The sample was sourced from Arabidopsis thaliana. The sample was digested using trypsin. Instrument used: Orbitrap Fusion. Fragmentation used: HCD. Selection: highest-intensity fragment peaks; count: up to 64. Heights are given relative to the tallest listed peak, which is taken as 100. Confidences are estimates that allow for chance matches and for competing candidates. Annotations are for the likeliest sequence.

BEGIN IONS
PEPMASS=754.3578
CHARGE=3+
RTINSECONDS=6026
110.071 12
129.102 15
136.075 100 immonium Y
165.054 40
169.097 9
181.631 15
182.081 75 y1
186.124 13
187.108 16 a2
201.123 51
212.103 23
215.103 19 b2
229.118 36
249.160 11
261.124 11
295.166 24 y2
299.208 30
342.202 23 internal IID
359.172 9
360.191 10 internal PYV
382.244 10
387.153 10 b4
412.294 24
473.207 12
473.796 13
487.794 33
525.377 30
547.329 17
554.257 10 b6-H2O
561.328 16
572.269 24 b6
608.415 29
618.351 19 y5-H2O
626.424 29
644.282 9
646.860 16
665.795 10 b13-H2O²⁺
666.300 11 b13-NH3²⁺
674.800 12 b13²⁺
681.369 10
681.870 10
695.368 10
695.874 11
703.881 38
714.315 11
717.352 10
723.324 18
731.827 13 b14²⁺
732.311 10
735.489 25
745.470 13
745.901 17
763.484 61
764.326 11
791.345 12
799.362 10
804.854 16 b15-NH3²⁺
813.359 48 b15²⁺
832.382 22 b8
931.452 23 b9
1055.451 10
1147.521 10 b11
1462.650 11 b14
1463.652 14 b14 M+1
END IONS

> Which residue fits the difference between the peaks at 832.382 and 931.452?
The match is valine (V): gap 99.070, residue mass 99.068.

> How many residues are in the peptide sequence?
20 amino acid residues.

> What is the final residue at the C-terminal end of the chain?
Y (tyrosine).

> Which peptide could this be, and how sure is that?
VDGDGKPYVTDNSNYIIDLY
Estimated confidence: high
Next best: none in contention

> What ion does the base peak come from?
m/z 136.075 represents immonium Y, namely the immonium ion of tyrosine.